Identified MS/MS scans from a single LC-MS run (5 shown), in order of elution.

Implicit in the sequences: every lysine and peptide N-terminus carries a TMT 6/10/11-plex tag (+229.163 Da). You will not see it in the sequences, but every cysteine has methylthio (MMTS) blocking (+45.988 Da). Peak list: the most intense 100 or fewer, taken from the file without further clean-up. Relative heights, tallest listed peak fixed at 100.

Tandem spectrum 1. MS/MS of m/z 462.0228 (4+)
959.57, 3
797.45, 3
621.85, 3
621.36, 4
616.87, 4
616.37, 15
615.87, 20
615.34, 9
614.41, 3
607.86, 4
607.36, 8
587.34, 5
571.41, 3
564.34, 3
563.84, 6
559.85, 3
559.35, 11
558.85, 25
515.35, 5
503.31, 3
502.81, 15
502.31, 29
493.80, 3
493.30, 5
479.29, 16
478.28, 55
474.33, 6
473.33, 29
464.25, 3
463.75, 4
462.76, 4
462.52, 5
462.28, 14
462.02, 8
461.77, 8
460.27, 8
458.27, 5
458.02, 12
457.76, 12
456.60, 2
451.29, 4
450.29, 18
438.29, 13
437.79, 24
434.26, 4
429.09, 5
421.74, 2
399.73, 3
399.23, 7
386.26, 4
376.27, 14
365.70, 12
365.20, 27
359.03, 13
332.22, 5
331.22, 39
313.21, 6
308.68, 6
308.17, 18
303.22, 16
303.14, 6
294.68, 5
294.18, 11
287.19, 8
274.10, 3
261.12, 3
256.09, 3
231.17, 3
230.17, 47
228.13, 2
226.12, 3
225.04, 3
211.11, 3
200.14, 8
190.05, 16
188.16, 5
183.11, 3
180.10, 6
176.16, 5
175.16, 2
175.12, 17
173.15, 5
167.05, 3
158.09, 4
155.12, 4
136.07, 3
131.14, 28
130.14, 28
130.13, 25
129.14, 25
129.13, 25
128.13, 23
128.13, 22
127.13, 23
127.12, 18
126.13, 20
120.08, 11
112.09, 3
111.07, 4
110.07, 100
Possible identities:
  TFHNLEGSVVKR | high, 99%
Calculated monoisotopic mass: 1844.0674 Da; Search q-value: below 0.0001; Measured neutral mass: 1844.062 Da
Peak annotations: 175.12: y1 +R; 437.79: y6++; 502.31: y7++ +E; 558.85: y8++ +L; 615.87: y9++ +N; 456.60: y10+++ +H; 331.22: b1 +T; 478.28: b2 +F; 615.34: b3 +H; 308.17: b3++; 365.20: b4++ +N; 421.74: b5++ +L; 158.09: y1-NH3; 515.35: y2-NH3; 614.41: y3-NH3; 493.30: y7-H2O++; 607.36: y9-NH3++; 460.27: b2-H2O; 303.22: a1; 450.29: a2; 587.34: a3; 457.76: prec-NH3++++; 462.02: prec++++; 200.14: int NL-CO; 228.13: int NL; 256.09: int EGS-H2O; 274.10: int EGS; 110.07: imm H; 112.09: imm R-NH3; 120.08: imm F; 230.17: whole tag; 126.13: reporter ion; 127.12: reporter ion; 127.13: reporter ion; 128.13: reporter ion; 128.13: reporter ion; 129.13: reporter ion; 129.14: reporter ion; 130.13: reporter ion; 130.14: reporter ion; 131.14: reporter ion; 111.07: imm H M+1; 231.17: whole tag M+1; 308.68: b3++ M+1; 332.22: b1 M+1; 365.70: b4++ M+1; 438.29: y6++ M+1; 451.29: a2 M+1; 458.02: prec-NH3++++ M+1; 458.27: prec-NH3++++ M+2; 462.28: prec++++ M+1; 462.52: prec++++ M+2; 479.29: b2 M+1; 493.80: y7-H2O++ M+1; 502.81: y7++ M+1; 503.31: y7++ M+2; 559.35: y8++ M+1; 559.85: y8++ M+2; 607.86: y9-NH3++ M+1; 616.37: y9++ M+1; 616.87: y9++ M+2

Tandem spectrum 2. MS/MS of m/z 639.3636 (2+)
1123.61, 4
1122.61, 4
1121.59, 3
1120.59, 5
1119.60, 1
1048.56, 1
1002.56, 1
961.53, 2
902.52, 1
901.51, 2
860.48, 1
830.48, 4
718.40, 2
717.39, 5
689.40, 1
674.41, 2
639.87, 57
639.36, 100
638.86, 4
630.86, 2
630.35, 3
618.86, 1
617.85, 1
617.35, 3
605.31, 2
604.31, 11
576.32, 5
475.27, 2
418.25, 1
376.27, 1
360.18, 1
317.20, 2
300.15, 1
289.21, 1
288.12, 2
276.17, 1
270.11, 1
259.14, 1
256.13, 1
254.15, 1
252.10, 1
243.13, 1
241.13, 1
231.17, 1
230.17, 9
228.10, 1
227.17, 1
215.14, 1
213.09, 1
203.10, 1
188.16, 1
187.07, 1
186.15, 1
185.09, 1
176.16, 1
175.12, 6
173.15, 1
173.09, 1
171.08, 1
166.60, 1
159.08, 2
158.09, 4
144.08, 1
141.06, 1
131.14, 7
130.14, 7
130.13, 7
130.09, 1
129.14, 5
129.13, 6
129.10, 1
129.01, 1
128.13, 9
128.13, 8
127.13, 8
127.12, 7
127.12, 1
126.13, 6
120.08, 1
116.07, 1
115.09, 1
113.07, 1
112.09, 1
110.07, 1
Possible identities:
  STGELLATTR | high, 99%
Calculated monoisotopic mass: 1276.7190 Da; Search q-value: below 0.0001; Measured neutral mass: 1276.713 Da
Peak annotations: 175.12: y1 +R; 276.17: y2 +T; 674.41: y6; 860.48: y8 +GE; 961.53: y9 +T; 317.20: b1 +S; 418.25: b2 +T; 475.27: b3 +G; 604.31: b4 +E; 717.39: b5 +L; 830.48: b6 +L; 901.51: b7 +A; 1002.56: b8 +T; 158.09: y1-NH3; 259.14: y2-NH3; 360.18: y3-NH3; 289.21: a1; 576.32: a4; 689.40: a5; 630.35: prec-H2O++; 639.36: prec++; 141.06: int TG-H2O; 159.08: int TG; 173.09: int AT; 185.09: int TT-H2O; 187.07: int GE; 203.10: int TT; 215.14: int EL-CO; 227.17: int LL; 243.13: int EL; 270.11: int TGE-H2O; 288.12: int TGE; 300.15: int GEL; 112.09: imm R-NH3; 230.17: whole tag; 126.13: reporter ion; 127.12: reporter ion; 127.12: reporter ion; 127.13: reporter ion; 128.13: reporter ion; 128.13: reporter ion; 129.13: reporter ion; 129.14: reporter ion; 130.13: reporter ion; 130.14: reporter ion; 131.14: reporter ion; 231.17: whole tag M+1; 605.31: b4 M+1; 630.86: prec-H2O++ M+1; 639.87: prec++ M+1; 718.40: b5 M+1; 902.52: b7 M+1

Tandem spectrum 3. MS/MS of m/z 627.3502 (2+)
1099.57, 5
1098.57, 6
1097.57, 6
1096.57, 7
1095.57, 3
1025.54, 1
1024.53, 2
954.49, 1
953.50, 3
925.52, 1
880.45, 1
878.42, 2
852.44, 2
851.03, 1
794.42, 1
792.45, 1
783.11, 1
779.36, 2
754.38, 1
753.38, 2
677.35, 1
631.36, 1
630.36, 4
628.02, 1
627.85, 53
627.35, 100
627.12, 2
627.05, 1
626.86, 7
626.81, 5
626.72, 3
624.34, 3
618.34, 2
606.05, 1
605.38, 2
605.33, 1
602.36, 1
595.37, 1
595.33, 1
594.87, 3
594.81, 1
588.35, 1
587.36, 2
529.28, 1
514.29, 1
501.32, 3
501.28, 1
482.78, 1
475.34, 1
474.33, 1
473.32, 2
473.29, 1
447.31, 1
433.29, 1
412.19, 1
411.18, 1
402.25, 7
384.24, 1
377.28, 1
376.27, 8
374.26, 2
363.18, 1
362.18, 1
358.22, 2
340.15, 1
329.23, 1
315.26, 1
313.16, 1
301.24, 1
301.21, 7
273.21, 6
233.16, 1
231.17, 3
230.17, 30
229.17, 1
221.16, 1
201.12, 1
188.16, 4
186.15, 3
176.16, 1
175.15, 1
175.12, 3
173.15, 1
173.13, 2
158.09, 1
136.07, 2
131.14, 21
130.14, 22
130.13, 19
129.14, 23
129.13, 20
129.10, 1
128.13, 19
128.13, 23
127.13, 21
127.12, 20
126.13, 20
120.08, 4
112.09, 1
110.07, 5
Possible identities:
  ATVECVK | high, 99%
Calculated monoisotopic mass: 1252.6925 Da; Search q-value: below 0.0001; Measured neutral mass: 1252.686 Da
Peak annotations: 376.27: y1 +K; 475.34: y2 +V; 624.34: y3 +C; 753.38: y4 +E; 852.44: y5 +V; 953.50: y6 +T; 301.21: b1 +A; 402.25: b2 +T; 501.32: b3 +V; 630.36: b4 +E; 779.36: b5 +C; 878.42: b6 +V; 384.24: b2-H2O; 273.21: a1; 374.26: a2; 473.32: a3; 602.36: a4; 618.34: prec-H2O++; 627.35: prec++; 230.17: whole tag; 126.13: reporter ion; 127.12: reporter ion; 127.13: reporter ion; 128.13: reporter ion; 128.13: reporter ion; 129.13: reporter ion; 129.14: reporter ion; 130.13: reporter ion; 130.14: reporter ion; 131.14: reporter ion; 231.17: whole tag M+1; 377.28: y1 M+1; 474.33: a3 M+1; 627.85: prec++ M+1; 631.36: b4 M+1; 754.38: y4 M+1; 954.49: y6 M+1

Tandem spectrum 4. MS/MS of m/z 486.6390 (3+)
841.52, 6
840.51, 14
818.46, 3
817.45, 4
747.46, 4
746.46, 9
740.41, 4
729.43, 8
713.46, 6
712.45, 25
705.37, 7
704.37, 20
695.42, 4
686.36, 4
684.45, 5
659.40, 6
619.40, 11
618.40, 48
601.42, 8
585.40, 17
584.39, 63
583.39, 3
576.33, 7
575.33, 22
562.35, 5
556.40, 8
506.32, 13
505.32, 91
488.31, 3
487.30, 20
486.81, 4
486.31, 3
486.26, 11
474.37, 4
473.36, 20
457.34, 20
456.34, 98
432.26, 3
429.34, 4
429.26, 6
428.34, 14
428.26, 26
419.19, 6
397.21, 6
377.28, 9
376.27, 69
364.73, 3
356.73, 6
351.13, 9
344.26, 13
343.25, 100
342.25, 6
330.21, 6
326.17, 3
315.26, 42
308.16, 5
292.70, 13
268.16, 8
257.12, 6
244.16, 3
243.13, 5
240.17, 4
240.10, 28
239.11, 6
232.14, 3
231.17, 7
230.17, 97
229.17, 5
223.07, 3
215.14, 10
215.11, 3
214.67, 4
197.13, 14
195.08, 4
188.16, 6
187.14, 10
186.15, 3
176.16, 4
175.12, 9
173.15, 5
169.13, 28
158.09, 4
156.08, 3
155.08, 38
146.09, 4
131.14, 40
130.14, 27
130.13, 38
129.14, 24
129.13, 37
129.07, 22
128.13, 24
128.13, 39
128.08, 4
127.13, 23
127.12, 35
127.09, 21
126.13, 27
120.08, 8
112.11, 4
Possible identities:
  LIQQQLEK | high, 99%
Calculated monoisotopic mass: 1456.9019 Da; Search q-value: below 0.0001; Measured neutral mass: 1456.895 Da
Peak annotations: 376.27: y1 +K; 505.32: y2 +E; 618.40: y3 +L; 746.46: y4 +Q; 343.25: b1 +L; 456.34: b2 +I; 584.39: b3 +Q; 712.45: b4 +Q; 840.51: b5 +Q; 487.30: y2-H2O; 244.16: y2-H2O++; 729.43: y4-NH3; 364.73: y4-H2O++; 695.42: b4-NH3; 315.26: a1; 428.34: a2; 556.40: a3; 684.45: a4; 215.14: int LE-CO; 243.13: int LE; 257.12: int QQ; 230.17: whole tag; 126.13: reporter ion; 127.12: reporter ion; 127.13: reporter ion; 128.13: reporter ion; 128.13: reporter ion; 129.13: reporter ion; 129.14: reporter ion; 130.13: reporter ion; 130.14: reporter ion; 131.14: reporter ion; 231.17: whole tag M+1; 344.26: b1 M+1; 377.28: y1 M+1; 429.34: a2 M+1; 457.34: b2 M+1; 488.31: y2-H2O M+1; 506.32: y2 M+1; 585.40: b3 M+1; 619.40: y3 M+1; 713.46: b4 M+1; 747.46: y4 M+1; 841.52: b5 M+1

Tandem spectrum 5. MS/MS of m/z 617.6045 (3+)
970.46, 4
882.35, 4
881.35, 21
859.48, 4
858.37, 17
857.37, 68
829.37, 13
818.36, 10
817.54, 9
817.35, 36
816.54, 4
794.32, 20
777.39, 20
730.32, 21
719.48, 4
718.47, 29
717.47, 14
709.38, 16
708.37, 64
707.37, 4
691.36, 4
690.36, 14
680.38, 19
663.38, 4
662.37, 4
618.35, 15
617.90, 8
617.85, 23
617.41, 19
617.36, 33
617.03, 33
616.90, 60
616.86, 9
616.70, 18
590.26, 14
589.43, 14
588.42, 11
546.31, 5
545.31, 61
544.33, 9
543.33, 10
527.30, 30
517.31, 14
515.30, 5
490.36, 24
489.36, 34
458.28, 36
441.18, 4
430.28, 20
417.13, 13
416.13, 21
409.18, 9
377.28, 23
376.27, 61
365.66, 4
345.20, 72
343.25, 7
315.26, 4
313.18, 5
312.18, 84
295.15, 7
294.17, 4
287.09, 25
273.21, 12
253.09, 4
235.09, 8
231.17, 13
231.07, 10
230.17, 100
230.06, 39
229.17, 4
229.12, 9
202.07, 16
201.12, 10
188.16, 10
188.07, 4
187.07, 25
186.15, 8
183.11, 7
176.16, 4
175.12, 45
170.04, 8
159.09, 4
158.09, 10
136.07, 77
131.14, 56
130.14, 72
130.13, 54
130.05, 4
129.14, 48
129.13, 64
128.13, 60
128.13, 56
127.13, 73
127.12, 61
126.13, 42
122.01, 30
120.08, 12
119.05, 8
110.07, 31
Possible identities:
  DLSYCLSGM(ox)YDHR | high, 99%
Calculated monoisotopic mass: 1849.8000 Da; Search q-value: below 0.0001; Measured neutral mass: 1849.792 Da
Peak annotations: 175.12: y1 +R; 312.18: y2 +H; 590.26: y4 +YD; 794.32: y6 +GM(ox); 881.35: y7 +S; 441.18: y7++; 345.20: b1 +D; 458.28: b2 +L; 545.31: b3 +S; 708.37: b4 +Y; 857.37: b5 +C; 970.46: b6 +L; 158.09: y1-NH3; 294.17: y2-H2O; 295.15: y2-NH3; 730.32: y6-CH4SO; 817.35: y7-CH4SO; 409.18: y7-CH4SO++; 527.30: b3-H2O; 690.36: b4-H2O; 430.28: a2; 517.31: a3; 680.38: a4; 829.37: a5; 183.11: int LS-H2O; 201.12: int LS; 253.09: int DH; 110.07: imm H; 136.07: imm Y; 230.17: whole tag; 126.13: reporter ion; 127.12: reporter ion; 127.13: reporter ion; 128.13: reporter ion; 128.13: reporter ion; 129.13: reporter ion; 129.14: reporter ion; 130.13: reporter ion; 130.14: reporter ion; 131.14: reporter ion; 231.17: whole tag M+1; 313.18: y2 M+1; 546.31: b3 M+1; 691.36: b4-H2O M+1; 709.38: b4 M+1; 818.36: y7-CH4SO M+1; 858.37: b5 M+1; 882.35: y7 M+1

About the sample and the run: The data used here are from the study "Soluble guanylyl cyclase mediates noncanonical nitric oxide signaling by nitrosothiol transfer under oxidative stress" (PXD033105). Species in the dataset: Mus musculus and Rattus norvegicus. The study asks how soluble guanylyl cyclase (GC1) alpha subunit transfers nitrosothiols to other proteins (transnitrosation) under oxidative stress, including to oxidized thioredoxin 1 and RhoA. Cysteine S-nitrosation targets were identified by TMT-labelled quantitative proteomics with biotin-switch enrichment of modified peptides. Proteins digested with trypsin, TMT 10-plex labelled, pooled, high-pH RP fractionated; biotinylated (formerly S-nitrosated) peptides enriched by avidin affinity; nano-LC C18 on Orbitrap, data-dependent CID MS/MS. Cleaved with trypsin. Analysis was carried out on Q Exactive HF.